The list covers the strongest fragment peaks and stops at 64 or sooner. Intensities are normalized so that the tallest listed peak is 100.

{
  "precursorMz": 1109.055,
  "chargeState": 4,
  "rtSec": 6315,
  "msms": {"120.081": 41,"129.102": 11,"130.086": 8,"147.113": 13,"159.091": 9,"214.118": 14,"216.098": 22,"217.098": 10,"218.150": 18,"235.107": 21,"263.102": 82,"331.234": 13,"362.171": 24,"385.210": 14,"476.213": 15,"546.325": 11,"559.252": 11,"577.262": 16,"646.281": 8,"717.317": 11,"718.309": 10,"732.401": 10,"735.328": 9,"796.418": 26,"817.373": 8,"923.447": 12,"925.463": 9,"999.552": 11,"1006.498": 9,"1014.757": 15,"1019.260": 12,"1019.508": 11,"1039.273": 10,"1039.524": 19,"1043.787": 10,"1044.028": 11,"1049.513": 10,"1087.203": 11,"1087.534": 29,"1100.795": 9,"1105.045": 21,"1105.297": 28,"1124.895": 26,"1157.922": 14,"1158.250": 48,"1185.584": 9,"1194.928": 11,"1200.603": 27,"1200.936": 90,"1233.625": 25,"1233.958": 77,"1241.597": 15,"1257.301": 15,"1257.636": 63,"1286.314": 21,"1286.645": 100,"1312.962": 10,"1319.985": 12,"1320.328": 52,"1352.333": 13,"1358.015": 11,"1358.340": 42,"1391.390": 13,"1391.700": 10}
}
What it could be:
  FDVNTSAVQVLIEHIGNLDRAYEFAERCNEPAVWSQLAK (prob. 0.90)
Calculated monoisotopic mass: 4432.1910 Da
Bond coverage: 18 of 38
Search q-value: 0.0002
Neutral mass: 4432.191 Da
Labelled peaks:
y1	147.113
y2	218.150
y3	331.234
y5	546.325
y6	732.401
y9	999.552
y26^3	1006.498
y27^3	1049.513
y28^3	1087.203
y29^3	1124.895
y30^3	1157.922
y31^3	1200.603
y32^3	1233.625
y33^3	1257.301
y34^3	1286.314
y35^3	1319.985
y36^3	1358.015
b2	263.102
b3	362.171
b4	476.213
b5	577.262
b7	735.328
y1-H2O	129.102
y1-NH3	130.086
b5-H2O	559.252
b6-H2O	646.281
b7-H2O	717.317
b7-NH3	718.309
b8-NH3	817.373
a2	235.107
immonium F	120.081
immonium W	159.091
y28^3 13C	1087.534
y30^3 13C	1158.250
y31^3 13C	1200.936
y32^3 13C	1233.958
y33^3 13C	1257.636
y35^3 13C	1320.328
y36^3 13C	1358.340

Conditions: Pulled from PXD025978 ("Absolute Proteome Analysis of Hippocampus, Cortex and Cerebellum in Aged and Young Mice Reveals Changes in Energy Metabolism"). The material is from Mus musculus. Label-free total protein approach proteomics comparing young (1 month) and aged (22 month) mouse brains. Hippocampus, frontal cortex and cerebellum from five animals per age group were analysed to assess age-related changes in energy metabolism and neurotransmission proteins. Recorded for this sample: strain: C57BL/10J; extract: SDS lysate, MED FASP LysC and trypsin digest. Protein digestion was performed with trypsin. Instrument = Q Exactive HF; fragmentation = HCD.